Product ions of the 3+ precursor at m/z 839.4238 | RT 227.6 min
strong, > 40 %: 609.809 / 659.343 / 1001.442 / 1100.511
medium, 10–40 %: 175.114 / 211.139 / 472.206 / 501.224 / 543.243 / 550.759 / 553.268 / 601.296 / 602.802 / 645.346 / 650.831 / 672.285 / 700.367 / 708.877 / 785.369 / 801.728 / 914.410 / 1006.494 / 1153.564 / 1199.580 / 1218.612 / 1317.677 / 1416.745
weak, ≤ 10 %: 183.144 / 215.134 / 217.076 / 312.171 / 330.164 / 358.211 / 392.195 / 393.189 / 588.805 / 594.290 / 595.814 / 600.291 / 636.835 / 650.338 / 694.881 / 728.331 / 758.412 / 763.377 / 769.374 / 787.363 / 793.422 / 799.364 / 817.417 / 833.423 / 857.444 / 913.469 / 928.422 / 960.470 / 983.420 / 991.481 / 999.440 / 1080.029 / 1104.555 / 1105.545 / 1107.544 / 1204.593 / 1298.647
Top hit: LPFFGEK[Carbamidomethyl]DLNVVVSELEAC[Carbamidomethyl]HR [60%]; else LPFFGEKD[Carbamidomethyl]LNVVVSELEAC[Carbamidomethyl]HR [10%]
Same sequence; the site is what is uncertain.
Precursor neutral mass: 2515.250 Da
Marked peaks (first sequence): y8 at 1001.442, y9 at 1100.511, b11^2 at 659.343, b10^2 at 609.809, y5 at 672.285, y6 at 785.369, y10 at 1199.580, y4 at 543.243, y7 at 914.410, b12^2 at 708.877, b10-17^2 at 601.296, b11-17^2 at 650.831, b11 at 1317.677, y20^3 at 801.728, b10 at 1218.612, y19^2 at 1153.564, y9^2 at 550.759, y17^2 at 1006.494, y3 at 472.206, y8^2 at 501.224, b12-17^2 at 700.367, b12 at 1416.745, y10^2 at 600.291, y18^2 at 1080.029, b3 at 358.211, b8 at 991.481, b13^2 at 758.412, y15^2 at 913.469, y19^3 at 769.374, parent-18^3 at 833.423, internal SEL at 330.164, y11 at 1298.647, y6^2 at 393.189, internal PFF at 392.195, internal PFFGEK[Carbamidomethyl] at 763.377, b11-18^2 at 650.338, b15-18^2 at 857.444

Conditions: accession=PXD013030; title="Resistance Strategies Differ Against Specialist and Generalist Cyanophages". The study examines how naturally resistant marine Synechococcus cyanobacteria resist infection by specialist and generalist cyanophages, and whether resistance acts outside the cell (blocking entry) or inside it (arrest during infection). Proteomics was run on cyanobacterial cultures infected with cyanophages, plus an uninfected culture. Sample details: organism: Synechococcus; treatment: cyanophage infection. Digestion enzyme: trypsin. Note that the data were acquired on Q Exactive with HCD fragmentation.